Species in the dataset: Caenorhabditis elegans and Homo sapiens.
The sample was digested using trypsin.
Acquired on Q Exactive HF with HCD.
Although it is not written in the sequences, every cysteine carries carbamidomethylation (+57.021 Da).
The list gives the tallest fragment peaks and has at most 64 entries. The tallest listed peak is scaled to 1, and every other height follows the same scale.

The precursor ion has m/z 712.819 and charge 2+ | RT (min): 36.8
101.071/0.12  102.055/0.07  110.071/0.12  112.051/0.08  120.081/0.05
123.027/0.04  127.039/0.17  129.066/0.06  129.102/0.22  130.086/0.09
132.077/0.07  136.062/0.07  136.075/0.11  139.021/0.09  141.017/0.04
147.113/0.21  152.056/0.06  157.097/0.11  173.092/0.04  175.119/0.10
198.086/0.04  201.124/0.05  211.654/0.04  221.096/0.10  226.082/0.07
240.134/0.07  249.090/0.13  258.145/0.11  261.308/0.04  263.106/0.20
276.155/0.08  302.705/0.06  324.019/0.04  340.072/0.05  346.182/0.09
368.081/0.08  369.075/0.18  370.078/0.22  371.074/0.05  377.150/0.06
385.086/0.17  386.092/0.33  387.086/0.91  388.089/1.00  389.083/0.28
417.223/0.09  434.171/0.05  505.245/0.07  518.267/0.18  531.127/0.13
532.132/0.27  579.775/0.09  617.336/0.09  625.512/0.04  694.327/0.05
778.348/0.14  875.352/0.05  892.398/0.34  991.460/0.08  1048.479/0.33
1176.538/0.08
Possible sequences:
1. M[Oxidation]TQGVN[Deamidated]CVTAGNR (prob. 0.85)
2. anything else (prob. 0.15)
Modified residues: oxidation on M1 and deamidation on N6
Explained intensity: 23%
Bonds covered: 9 of 12
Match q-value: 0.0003
Protein: Chitinase-like protein C25A8.4 (cht-3, Q18143)
Observed mass: 1423.623 Da
Residues the ladder does not order: M1-T2, N6-C7, G11-N12
Matched peaks:
101.071/0.12(Imm-Q)  102.055/0.07(n/a)  110.071/0.12(n/a)  112.051/0.08(n/a)  120.081/0.05(n/a)
123.027/0.04(n/a)  127.039/0.17(n/a)  129.066/0.06(n/a)  129.102/0.22(n/a)  130.086/0.09(n/a)
132.077/0.07(n/a)  136.062/0.07(n/a)  136.075/0.11(n/a)  139.021/0.09(n/a)  141.017/0.04(n/a)
147.113/0.21(n/a)  152.056/0.06(n/a)  157.097/0.11(n/a)  173.092/0.04(n/a)  175.119/0.10(y1+)
198.086/0.04(n/a)  201.124/0.05(n/a)  211.654/0.04(n/a)  221.096/0.10(a2+)  226.082/0.07(n/a)
240.134/0.07(n/a)  249.090/0.13(b2+)  258.145/0.11(n/a)  261.308/0.04(n/a)  263.106/0.20(n/a)
276.155/0.08(n/a)  302.705/0.06(n/a)  324.019/0.04(n/a)  340.072/0.05(n/a)  346.182/0.09(y3+)
368.081/0.08(n/a)  369.075/0.18(n/a)  370.078/0.22(n/a)  371.074/0.05(n/a)  377.150/0.06(b3+)
385.086/0.17(n/a)  386.092/0.33(n/a)  387.086/0.91(n/a)  388.089/1.00(n/a)  389.083/0.28(n/a)
417.223/0.09(y4+)  434.171/0.05(b4+)  505.245/0.07(n/a)  518.267/0.18(y5+)  531.127/0.13(n/a)
532.132/0.27(n/a)  579.775/0.09(y11-H2O++)  617.336/0.09(y6+)  625.512/0.04(n/a)  694.327/0.05(n/a)
778.348/0.14(n/a)  875.352/0.05(n/a)  892.398/0.34(y8+)  991.460/0.08(y9+)  1048.479/0.33(y10+)
1176.538/0.08(y11+)